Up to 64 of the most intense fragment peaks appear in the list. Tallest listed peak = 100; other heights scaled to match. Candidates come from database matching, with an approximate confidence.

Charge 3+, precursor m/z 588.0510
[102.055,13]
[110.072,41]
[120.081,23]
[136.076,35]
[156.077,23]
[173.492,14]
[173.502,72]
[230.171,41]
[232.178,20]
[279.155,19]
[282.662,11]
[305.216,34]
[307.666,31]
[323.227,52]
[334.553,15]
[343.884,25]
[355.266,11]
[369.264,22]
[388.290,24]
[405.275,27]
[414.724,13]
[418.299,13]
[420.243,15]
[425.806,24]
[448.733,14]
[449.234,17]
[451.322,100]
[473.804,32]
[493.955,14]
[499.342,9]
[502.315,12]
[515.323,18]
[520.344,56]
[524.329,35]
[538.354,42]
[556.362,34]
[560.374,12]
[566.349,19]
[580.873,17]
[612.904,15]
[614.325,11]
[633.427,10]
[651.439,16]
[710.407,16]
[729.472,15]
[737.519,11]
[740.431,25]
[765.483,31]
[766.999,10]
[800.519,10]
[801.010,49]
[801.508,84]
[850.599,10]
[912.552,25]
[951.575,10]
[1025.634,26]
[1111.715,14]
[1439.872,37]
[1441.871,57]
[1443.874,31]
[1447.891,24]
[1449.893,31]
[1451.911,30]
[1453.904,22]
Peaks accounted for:
ion	m/z
y1 +K(tmtpro)	451.322
y2 +S	538.354
y3 +L	651.439
y4 +N	765.483
y5 +F	912.552
y6 +L	1025.634
b1 +(tmtpro)-K(tmtpro)	737.519
b1++	369.264
b2 +L	850.599
b2++	425.806
b3++ +F	499.342
b4 +N	1111.715
b4++	556.362
b5++ +L	612.904
y2-H2O	520.344
y3-H2O	633.427
imm. F	120.081
whole tag	305.216
Possible peptides:
* (tmtpro)-K(tmtpro)LFNLSK(tmtpro), 0.99
Modified residues: a TMTpro tag on the N-terminus, a TMTpro tag on K1 and a TMTpro tag on K7 | Elemental formula: C64[13C]21H143N13[15N]6O19 | Mass error: -1.3 ppm | Protein match: Small ribosomal subunit protein eS6 (Rps6, P62754) | Location: 143-149 | Observed mass: 1761.131 Da | Order not fixed by the main ion series: none

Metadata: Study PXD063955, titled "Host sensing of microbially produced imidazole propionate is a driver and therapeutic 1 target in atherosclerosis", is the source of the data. Taxon: Mus musculus. Digestion enzyme: trypsin. Run on Orbitrap Fusion, fragmented with HCD.